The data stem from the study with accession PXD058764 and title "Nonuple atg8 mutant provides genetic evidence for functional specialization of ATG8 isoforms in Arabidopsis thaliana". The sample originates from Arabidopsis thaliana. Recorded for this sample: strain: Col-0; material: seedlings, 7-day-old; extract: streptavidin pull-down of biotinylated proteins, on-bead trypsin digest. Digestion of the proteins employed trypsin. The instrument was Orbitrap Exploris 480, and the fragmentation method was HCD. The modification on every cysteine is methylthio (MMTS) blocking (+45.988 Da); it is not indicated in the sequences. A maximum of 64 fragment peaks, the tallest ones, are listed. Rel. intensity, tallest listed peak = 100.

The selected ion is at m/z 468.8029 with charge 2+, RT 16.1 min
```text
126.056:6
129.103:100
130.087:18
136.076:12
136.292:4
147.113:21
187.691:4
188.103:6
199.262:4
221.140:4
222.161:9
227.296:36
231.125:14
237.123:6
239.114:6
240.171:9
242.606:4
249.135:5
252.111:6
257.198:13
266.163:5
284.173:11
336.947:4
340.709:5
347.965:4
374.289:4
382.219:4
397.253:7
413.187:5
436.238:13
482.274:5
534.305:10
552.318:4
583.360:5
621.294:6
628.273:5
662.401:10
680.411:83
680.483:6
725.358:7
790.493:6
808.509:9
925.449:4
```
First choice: KKPSVLHK
Confidence: 0.99
Elemental formula: C43H77N13O10 | Monoisotopic mass: 935.5916 Da | Precursor error: -0.4 ppm | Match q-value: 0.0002 | Observed mass: 935.591 Da
Peak identities:
- y1-H2O, 129.103
- y1-NH3, 130.087
- y1, 147.113
- b4++, 221.140
- b2-NH3, 240.171
- b2, 257.198
- y2-H2O, 266.163
- y2, 284.173
- y6++, 340.709
- y3, 397.253
- int(PSVLH), 534.305
- y5, 583.360
- y6-H2O, 662.401
- y6, 680.411
- b7, 790.493
- y7, 808.509